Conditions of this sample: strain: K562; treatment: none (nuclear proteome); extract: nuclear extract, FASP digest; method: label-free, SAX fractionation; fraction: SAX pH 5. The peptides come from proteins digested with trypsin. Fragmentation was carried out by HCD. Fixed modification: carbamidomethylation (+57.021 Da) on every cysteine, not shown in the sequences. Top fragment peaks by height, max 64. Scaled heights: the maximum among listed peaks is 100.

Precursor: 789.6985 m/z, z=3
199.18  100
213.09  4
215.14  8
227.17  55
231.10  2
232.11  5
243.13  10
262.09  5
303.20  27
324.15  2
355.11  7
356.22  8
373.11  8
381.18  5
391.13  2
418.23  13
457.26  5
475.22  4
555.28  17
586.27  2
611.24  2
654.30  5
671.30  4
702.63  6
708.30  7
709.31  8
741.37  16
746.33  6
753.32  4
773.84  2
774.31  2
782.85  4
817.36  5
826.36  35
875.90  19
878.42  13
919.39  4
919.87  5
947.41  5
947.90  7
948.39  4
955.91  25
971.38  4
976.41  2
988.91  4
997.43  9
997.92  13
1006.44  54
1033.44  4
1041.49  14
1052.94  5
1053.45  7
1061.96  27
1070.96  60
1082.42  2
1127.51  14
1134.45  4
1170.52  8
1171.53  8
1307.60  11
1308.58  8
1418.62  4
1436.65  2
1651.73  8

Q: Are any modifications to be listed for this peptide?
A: No, nothing to report.

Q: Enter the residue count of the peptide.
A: Residues: 19.

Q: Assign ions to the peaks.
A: 303.20 y3 +GVK | 418.23 y4 +D | 555.28 y5 +H | 741.37 y6 +W | 878.42 y7 +H | 1041.49 y8 +Y | 1307.60 y10 +HE | 654.30 y10²⁺ | 782.85 y12²⁺ +EQ | 1651.73 y13 +S | 826.36 y13²⁺ | 875.90 y14²⁺ +V | 955.91 y15²⁺ +C | 1006.44 y16²⁺ +T | 1070.96 y17²⁺ +E | 1127.51 y18²⁺ +L | 227.17 b2 +LL | 356.22 b3 +E | 457.26 b4 +T | 1418.62 y11-NH3 | 773.84 y12-H2O²⁺ | 817.36 y13-H2O²⁺ | 947.41 y15-NH3²⁺ | 997.43 y16-H2O²⁺ | 997.92 y16-NH3²⁺ | 1061.96 y17-H2O²⁺ | 1308.58 b11-H2O | 1052.94 b17-NH3²⁺ | 199.18 a2 | 213.09 int ET-H2O | 215.14 int LE-CO | 231.10 int ET | 243.13 int LE | 262.09 int TC | 324.15 int HW | 373.11 int ETC-H2O | 391.13 int ETC | 947.90 y15-NH3²⁺+i | 1053.45 b17-NH3²⁺+i

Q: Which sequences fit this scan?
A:
1) LLETCVSEQHEYHWHDGVK [0.99]

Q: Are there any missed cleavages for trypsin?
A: No, none.

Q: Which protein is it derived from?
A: Protein MCM10 homolog (MCM10, Q7L590), residues 793 to 811.

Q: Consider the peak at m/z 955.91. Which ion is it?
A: The peak at m/z 955.91 comes from y15²⁺, that is, the last 15 residues (CVSEQHEYHWHDGVK), charge 2+.

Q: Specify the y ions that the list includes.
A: y3, y4, y5, y6, y7, y8, y10, y12, y13, y14, y15, y16, y17 and y18.